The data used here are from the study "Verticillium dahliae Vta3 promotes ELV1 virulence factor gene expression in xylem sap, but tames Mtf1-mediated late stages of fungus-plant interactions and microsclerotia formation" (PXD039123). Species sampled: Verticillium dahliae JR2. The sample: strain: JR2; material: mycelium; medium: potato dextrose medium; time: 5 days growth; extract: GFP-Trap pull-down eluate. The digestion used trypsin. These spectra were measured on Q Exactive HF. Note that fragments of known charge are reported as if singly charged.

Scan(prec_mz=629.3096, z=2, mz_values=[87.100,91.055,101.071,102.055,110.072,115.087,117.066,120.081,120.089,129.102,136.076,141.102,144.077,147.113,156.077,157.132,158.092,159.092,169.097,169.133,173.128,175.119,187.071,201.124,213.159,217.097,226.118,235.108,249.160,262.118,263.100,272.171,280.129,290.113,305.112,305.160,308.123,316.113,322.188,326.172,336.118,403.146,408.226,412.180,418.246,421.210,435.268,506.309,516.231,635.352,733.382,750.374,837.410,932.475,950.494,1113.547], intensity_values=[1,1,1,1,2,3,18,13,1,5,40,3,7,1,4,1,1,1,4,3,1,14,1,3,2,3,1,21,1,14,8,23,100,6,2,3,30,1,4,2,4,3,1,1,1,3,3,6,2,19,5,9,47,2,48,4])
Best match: [Carbamidomethyl]-SYISDEALFR
Posterior probability: 0.80
Alternative assignments: something unlisted, probability 0.20
Measured neutral mass: 1256.605 Da
Ions assigned: 175.119 y1+ +R, 322.188 y2+ +F, 435.268 y3+ +L, 506.309 y4+ +A, 635.352 y5+ +E, 750.374 y6+ +D, 837.410 y7+ +S, 950.494 y8+ +I, 1113.547 y9+ +Y, 308.123 b2+ +[Carbamidomethyl]-SY, 421.210 b3+ +I, 158.092 y1-NH3+, 305.160 y2-NH3+, 418.246 y3-NH3+, 932.475 y8-H2O+, 290.113 b2-H2O+, 117.066 a1+, 280.129 a2+, 173.128 int(IS-CO), 201.124 int(IS), 316.113 int(DEA), 403.146 int(SDEA), 102.055 imm E, 120.081 imm F, 136.076 imm Y